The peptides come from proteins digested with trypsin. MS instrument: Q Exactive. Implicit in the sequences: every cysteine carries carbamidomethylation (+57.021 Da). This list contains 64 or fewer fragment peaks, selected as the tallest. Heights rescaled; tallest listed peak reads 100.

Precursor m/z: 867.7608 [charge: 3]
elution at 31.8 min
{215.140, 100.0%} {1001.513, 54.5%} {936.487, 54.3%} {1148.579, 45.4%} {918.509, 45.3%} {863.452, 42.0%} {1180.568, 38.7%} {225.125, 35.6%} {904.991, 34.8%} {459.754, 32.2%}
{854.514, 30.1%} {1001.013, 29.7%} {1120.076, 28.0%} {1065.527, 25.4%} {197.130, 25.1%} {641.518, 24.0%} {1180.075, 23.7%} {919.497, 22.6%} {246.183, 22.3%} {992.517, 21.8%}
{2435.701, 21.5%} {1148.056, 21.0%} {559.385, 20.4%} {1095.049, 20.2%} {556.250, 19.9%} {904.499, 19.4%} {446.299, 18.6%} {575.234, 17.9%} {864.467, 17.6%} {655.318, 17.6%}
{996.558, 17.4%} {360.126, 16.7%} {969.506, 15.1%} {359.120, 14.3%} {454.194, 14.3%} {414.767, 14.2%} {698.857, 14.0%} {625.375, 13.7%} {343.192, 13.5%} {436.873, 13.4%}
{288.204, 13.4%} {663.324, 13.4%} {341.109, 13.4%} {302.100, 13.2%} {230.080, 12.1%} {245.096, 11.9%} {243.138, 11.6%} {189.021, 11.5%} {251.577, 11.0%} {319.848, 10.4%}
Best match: EIGDGEEGSGQRPEEIPM(+15.99)DLTVVK - 90%
Modified residues: oxidation on M18
Mass error: +12.7 ppm
Explained intensity: 50%
Observed mass: 2600.261 Da
Annotation: 215.140 (a2); 225.125 (b2-H2O); 230.080 (GDG internal); 243.138 (b2); 246.183 (y2); 302.100 (DGE internal); 359.120 (GDGE internal); 360.126 (PM(+15.99)D internal); 446.299 (y4); 454.194 (b5-H2O); 459.754 (y8^2); 559.385 (y5); 864.467 (y15^2); 918.509 (y8); 936.487 (y17^2); 1001.013 (y18^2); 1001.513 (y18^2 13C); 1065.527 (y19^2); 1180.075 (y22^2); 1180.568 (y22^2 13C)